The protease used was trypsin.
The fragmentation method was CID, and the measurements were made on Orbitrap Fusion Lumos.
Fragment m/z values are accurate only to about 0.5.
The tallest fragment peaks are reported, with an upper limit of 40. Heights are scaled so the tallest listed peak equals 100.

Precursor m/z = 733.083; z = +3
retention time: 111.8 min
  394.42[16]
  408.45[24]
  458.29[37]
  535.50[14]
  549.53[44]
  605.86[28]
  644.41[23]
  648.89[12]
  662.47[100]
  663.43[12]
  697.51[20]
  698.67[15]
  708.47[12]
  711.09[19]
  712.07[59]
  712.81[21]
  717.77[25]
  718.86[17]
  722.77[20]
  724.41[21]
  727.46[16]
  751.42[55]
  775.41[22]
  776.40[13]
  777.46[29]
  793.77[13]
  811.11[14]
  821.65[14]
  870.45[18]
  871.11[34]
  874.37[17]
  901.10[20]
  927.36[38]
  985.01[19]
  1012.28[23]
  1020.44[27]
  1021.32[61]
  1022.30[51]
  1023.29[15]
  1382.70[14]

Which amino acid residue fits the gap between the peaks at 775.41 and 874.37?
Observed difference: 98.96. Matching residue: valine (V). Residue mass: 99.07.

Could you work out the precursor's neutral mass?
Multiplying (m/z − 1.00728) by 3 gives a neutral mass of 2196.227 Da.

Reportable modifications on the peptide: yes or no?
Yes, it carries a TMT 6/10/11-plex tag on the N-terminus and a TMT 6/10/11-plex tag on K3.

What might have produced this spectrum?
[TMT6plex]-DLK[TMT6plex]PANILVMGEGPER
How sure: 0.99

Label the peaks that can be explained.
408.45: b(3)++
458.29: y(4) or b(2)
549.53: b(6)++
605.86: b(7)++
644.41: y(6)
662.47: b(8)++
712.07: b(9)++
727.46: parent-H2O+++
775.41: y(7)
776.40: y(7) iso1
777.46: b(10)++
870.45: y(14)++ or b(12)++
874.37: y(8)
927.36: y(15)++
1012.28: b(15)++
1382.70: y(13)

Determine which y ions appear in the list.
y6, y7, y8, y13 and y15.

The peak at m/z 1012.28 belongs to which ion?
The ion observed at m/z 1012.28 is b(15)++. It represents the first 15 residues (DLKPANILVMGEGPE), charge 2+.

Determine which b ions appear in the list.
b3, b6, b7, b8, b9, b10 and b15.